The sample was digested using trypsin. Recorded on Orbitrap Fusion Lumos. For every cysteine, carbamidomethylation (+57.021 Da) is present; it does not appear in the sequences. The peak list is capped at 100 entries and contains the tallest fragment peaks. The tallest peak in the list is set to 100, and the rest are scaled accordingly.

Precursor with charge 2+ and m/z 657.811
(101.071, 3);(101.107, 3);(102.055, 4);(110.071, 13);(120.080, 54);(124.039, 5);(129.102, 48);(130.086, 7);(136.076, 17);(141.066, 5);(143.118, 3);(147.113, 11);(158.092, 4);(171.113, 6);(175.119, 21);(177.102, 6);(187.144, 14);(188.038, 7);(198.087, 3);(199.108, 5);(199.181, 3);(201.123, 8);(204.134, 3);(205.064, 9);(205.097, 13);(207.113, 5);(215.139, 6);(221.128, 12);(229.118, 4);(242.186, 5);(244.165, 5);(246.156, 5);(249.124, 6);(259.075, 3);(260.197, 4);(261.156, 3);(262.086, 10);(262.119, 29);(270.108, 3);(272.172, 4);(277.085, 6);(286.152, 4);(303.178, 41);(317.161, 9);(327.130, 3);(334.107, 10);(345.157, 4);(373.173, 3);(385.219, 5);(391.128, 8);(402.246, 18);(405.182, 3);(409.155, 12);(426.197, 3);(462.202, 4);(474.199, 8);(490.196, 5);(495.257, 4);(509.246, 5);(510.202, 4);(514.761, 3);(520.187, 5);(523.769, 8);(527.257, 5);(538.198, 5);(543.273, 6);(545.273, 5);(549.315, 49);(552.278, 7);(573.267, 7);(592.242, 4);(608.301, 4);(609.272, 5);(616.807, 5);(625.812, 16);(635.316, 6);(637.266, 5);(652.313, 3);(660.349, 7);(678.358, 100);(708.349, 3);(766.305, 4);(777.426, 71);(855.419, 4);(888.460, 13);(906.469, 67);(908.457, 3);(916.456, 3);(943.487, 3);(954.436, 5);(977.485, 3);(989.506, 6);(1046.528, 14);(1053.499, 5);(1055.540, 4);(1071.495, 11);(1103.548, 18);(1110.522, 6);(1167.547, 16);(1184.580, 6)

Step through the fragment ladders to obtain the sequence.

The precursor ion at m/z 657.811 carries charge 2+, so its neutral mass is 1313.607 Da.

With water plus a proton (19.018) as the starting point, the y ladder from the C-terminus reads:
y1 175.119: +156.101 = R
y2 246.156: +71.037 = A
y3 303.178: +57.022 = G
y4 402.246: +99.068 = V
y5 549.315: +147.069 = F
y6 678.358: +129.043 = E
y7 777.426: +99.068 = V
y8 906.469: +129.043 = E
y9 1053.499: +147.030 = M(+15.99)
y10 1110.522: +57.023 = G
y11 1167.547: +57.025 = G
Last y -> MH+ (whole peptide): 147.07 = F

b ions in order from the N-terminus, measured from a proton (1.007):
b2 205.097: +204.090 = tentatively F + G, order unknown
b3 262.119: +57.022 = G
b4 409.155: +147.036 = M(+15.99)
b5 538.198: +129.043 = E
b6 637.266: +99.068 = V
b7 766.305: +129.039 = E

Spectrum assigned to FGGM(ox)EVEFVGAR (calc. 1313.607 Da).

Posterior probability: 99%
Fragment annotation: immonium E = 102.055; immonium F = 120.080; y1-NH3 = 158.092; y1 = 175.119; a2 = 177.102; int. EV-CO = 201.123; int. GM(ox) = 205.064; b2 = 205.097; int. EV = 229.118; y2 = 246.156; int. M(ox)E-H2O = 259.075; int. GGM(ox) = 262.086; b3 = 262.119; int. M(ox)E = 277.085; y3-NH3 = 286.152; y3 = 303.178; int. GM(ox)E = 334.107; b4-CH4SO = 345.157; y4-NH3 = 385.219; int. GGM(ox)E = 391.128; y4 = 402.246; b4 = 409.155; b5-CH4SO = 474.199; y9-CH4SO^2 = 495.257; a5 = 510.202; b5-H2O = 520.187; y9^2 = 527.257; b5 = 538.198; y5 = 549.315; b6-CH4SO = 573.267; a6 = 609.272; prec-CH4SO^2 = 625.812; b6 = 637.266; y6-H2O = 660.349; y6 = 678.358; b7 = 766.305; y7 = 777.426; y8-H2O = 888.460; y8 = 906.469; y9-CH4SO = 989.506; y10-CH4SO = 1046.528; y9 = 1053.499; y11-CH4SO = 1103.548; y10 = 1110.522; y11 = 1167.547
Probable co-eluting peptide: KLSEFTGMPFR [z=2] - b2 = 242.186; y6 = 708.349; y7 = 855.419; y9 = 1071.495; y10 = 1184.580